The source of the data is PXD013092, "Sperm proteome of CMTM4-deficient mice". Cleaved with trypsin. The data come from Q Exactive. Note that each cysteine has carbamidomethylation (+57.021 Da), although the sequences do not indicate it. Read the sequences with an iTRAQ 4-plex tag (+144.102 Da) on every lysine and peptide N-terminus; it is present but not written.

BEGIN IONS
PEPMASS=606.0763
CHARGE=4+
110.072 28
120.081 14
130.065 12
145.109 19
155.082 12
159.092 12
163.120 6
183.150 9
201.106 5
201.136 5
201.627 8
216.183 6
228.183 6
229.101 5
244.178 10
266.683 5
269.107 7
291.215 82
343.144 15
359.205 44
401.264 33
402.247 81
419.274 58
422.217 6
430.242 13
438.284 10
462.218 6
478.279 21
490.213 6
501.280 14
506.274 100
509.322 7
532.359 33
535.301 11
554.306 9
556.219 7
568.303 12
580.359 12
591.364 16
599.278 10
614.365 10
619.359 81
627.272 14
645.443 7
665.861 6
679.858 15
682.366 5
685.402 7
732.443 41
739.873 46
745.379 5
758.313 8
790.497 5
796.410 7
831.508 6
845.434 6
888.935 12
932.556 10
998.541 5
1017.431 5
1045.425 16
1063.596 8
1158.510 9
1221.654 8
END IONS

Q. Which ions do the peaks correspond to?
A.
110.072  Imm-H
120.081  Imm-F
145.109  tag ion
201.106  int. PM-28
201.627  y2-17^2+
216.183  a1
229.101  int. PM
244.178  b1
266.683  y3^2+
269.107  int. HM
291.215  y1
343.144  int. PMN
359.205  b2
401.264  y2-18
402.247  y2-17
419.274  y2
478.279  a3
490.213  int. PMNF
506.274  b3
532.359  y3
591.364  a4
619.359  b4
627.272  int. PMNFH
645.443  y4
679.858  b10^2+
732.443  b5
745.379  b11^2+
758.313  int. PMNFHM
831.508  y6
845.434  y13^2+
888.935  b14^2+
932.556  y7
1063.596  y8
1221.654  b9

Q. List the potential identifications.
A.
1. VDFILPMNFHMTGELLQK: 0.99

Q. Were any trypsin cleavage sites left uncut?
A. No missed cleavages.